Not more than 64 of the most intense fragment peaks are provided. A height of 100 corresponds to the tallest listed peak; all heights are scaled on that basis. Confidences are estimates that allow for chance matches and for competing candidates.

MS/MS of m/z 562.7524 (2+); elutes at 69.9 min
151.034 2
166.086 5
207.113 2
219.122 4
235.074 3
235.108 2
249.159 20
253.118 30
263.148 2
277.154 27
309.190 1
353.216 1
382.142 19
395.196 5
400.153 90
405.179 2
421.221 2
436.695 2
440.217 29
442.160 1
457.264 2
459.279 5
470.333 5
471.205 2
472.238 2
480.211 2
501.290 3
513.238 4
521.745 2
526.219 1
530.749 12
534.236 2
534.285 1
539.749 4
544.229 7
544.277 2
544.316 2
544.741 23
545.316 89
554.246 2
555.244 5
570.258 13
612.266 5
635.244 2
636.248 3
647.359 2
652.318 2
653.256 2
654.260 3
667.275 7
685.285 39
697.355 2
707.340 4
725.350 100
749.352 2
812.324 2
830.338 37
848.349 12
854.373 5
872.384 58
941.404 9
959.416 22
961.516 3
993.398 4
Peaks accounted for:
  166.086 y1 +F
  253.118 y2 +S
  400.153 y3 +M[+15.9949]
  513.238 y4 +L
  570.258 y5 +G
  685.285 y6 +D
  848.349 y7 +Y
  277.154 b2 +IY
  440.217 b3 +Y
  555.244 b4 +D
  612.266 b5 +G
  725.350 b6 +L
  872.384 b7 +M[+15.9949]
  959.416 b8 +S
  235.108 y2-H2O
  382.142 y3-H2O
  667.275 y6-H2O
  830.338 y7-H2O
  993.398 y8-H2O
  707.340 b6-H2O
  854.373 b7-H2O
  941.404 b8-H2O
  249.159 a2
  697.355 a6
  530.749 precursor-CH4SO++
  235.074 M[+15.9949]S internal
  405.179 GLM[+15.9949]S internal
  442.160 YYD internal
Best match: IYYDGLM[+15.9949]SF
How sure: 99%
Mods: oxidation on M7; Elemental formula: C53H73N9O16S; Theoretical neutral mass: 1123.4896 Da; Precursor error: +0.6 ppm; Share of listed intensity explained: 74%; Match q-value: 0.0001; Protein: Aquaporin-9 (AQP9, O43315); Residues: 123-131; Species: Homo sapiens; Residues the ladder does not order: I1-Y2

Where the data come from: Organism(s): Homo sapiens. The study implements ion mobility timsTOF mass spectrometry for immunopeptidomics of HLA-presented peptides and compares it with orbitrap-based immunopeptidomics on benign and malignant primary samples of solid tissue and hematological origin. Benign tissue immunopeptidomes were used to build reference databases and to identify tumor antigens. Recorded for this sample: extract: HLA ligand immunoaffinity purification; method: Orbitrap Fusion Lumos DDA. No protease was used to prepare these peptides. Fragmentation by CID.